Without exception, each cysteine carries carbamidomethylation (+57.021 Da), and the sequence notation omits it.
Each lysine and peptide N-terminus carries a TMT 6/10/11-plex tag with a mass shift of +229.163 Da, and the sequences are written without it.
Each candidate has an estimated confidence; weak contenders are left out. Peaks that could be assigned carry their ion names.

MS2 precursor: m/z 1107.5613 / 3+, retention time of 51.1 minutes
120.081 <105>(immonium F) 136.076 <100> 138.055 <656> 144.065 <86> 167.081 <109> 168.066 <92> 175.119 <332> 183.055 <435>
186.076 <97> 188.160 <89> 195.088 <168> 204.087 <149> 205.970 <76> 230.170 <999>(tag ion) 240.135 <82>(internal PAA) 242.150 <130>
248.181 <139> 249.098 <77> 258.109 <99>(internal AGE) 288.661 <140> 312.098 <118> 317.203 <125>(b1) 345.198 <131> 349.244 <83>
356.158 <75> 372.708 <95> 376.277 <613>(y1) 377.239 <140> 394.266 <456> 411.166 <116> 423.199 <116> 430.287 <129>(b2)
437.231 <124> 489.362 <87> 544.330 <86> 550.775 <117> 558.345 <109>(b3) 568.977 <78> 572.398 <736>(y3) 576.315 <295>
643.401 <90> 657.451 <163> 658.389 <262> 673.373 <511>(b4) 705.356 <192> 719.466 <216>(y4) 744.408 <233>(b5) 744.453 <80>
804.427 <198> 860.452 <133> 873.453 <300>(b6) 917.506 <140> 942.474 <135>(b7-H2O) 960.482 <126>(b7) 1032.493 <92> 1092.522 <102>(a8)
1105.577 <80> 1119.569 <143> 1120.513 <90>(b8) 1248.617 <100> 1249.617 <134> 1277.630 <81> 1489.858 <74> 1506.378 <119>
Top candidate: SLQDAESCAATLQEPAAGEDQSLFPVK
ID confidence: very likely, 90%
Also possible: none
Error: -0.8 ppm
Explained intensity: 40%
Bond coverage: 11 of 26
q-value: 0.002
Observed mass: 3319.662 Da
Residues the ladder does not order: A9-L23, P25-V26

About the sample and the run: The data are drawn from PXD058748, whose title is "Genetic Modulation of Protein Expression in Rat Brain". Material from Rattus norvegicus was analysed. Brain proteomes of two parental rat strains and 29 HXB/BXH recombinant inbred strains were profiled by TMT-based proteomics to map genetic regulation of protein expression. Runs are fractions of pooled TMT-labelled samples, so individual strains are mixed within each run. Experimental condition: material: whole brain. Proteins were subjected to digestion with trypsin. Instrument and fragmentation method: Orbitrap Fusion, HCD.